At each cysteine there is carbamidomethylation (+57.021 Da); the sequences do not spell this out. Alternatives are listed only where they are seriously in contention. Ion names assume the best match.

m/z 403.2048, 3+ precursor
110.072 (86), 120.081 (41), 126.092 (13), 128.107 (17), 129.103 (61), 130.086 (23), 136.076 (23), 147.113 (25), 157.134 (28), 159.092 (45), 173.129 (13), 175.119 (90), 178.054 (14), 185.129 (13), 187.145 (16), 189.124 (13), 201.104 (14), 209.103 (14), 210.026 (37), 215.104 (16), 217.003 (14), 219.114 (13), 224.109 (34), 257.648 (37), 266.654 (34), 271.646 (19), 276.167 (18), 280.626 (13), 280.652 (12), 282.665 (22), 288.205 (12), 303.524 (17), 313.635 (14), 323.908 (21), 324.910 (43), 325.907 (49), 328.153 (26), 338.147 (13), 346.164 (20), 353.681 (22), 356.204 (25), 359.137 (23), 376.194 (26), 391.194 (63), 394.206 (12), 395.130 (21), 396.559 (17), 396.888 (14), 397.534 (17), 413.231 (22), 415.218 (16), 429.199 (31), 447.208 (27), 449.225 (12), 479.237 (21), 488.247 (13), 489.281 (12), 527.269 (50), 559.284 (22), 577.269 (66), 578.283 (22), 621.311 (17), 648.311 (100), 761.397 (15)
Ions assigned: y1+ 175.119 | y3+ 391.194 | y4+ 577.269 | y5+ 648.311 | y6+ 761.397 | b2+ 209.103 | b3+ 346.164 | b4+ 447.208 | b4++ 224.109 | b5++ 280.652 | y4-NH3++ 280.626 | b3-H2O+ 328.153 | b4-H2O+ 429.199 | b4-H2O++ 215.104 | b5-H2O++ 271.646 | precursor-NH3+++ 397.534 | int. LA-CO 157.134 | int. LA 185.129 | imm H 110.072 | imm W 159.092
Rank 1: HAHTLAWSER (0.99)
Modified residues: none | Calculated monoisotopic mass: 1206.5894 Da | Explained intensity: 43% | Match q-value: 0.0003 | Source protein: NAD(P)H-dependent oxidoreductase (KB449_28545, A0ABT6TQ89) | Residues the ladder does not order: H1-A2, S8-E9

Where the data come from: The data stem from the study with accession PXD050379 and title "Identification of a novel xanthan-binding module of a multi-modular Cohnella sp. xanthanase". Taxon: Cohnella sp. The protein sample was treated with trypsin for digestion. Spectra from Q Exactive HF, fragmentation method HCD.